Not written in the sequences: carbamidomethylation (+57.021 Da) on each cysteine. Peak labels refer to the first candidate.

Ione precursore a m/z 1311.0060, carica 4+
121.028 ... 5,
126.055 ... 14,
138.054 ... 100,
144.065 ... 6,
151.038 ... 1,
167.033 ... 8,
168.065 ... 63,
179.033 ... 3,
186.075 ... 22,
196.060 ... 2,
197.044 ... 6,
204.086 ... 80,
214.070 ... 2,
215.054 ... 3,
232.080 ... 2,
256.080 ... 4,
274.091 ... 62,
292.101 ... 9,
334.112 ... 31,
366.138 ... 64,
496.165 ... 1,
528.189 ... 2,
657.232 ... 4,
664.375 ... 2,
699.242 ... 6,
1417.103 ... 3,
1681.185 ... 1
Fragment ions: nothing assigned
Rank 1: no peptide assigned
Measured neutral mass: 5239.995 Da

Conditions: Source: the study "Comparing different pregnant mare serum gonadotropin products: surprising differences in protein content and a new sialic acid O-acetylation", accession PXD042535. The material is from Equus caballus. The study compares the protein composition and the site-specific N-glycosylation of four commercial pregnant mare serum gonadotropin (equine chorionic gonadotropin) products by proteomics. Each product is one run, analysed for protein identification and glycopeptides. Peptides were produced with trypsin as the protease. The measurements were made on Q Exactive.